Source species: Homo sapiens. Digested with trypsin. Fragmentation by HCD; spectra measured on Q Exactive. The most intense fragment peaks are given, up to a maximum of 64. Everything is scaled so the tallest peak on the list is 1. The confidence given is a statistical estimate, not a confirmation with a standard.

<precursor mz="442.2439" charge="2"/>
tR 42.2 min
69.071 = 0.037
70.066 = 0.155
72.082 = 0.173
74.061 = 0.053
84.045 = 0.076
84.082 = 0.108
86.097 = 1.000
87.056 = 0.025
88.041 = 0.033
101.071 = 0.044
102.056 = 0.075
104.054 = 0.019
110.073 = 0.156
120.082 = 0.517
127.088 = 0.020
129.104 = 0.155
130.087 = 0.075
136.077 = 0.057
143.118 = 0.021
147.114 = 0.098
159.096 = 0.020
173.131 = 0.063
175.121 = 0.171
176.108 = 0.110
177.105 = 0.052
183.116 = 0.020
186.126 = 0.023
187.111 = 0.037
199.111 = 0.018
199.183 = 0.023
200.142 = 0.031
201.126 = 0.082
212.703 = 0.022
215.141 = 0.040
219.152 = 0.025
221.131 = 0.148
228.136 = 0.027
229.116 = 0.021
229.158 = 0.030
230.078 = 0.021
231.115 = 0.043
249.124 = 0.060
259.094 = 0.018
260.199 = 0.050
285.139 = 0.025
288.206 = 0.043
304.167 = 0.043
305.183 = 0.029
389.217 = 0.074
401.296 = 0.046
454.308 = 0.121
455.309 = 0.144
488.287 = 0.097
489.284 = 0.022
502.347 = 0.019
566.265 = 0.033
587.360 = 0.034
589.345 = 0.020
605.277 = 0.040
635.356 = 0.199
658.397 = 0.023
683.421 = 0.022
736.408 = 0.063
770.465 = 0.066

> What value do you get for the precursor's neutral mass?
882.473 Da = 2 × (m/z − 1.00728).

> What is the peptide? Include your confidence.
FTFVVDR
Conf.: 98%

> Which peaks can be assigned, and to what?
- 120.082: F immonium
- 635.356: y5
- 72.082: V immonium
- 175.121: y1
- 221.131: a2
- 488.287: y4
- 389.217: y3
- 736.408: y6
- 249.124: b2
- 74.061: T immonium
- 231.115: b2-H2O
- 88.041: D immonium

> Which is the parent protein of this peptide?
Lysocardiolipin acyltransferase 1 (LCLAT1, Q6UWP7), residues 238 to 244.

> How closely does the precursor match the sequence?
Calculation gives m/z 442.2373, hence an error of +15.0 ppm.

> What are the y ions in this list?
y1, y3, y4, y5 and y6.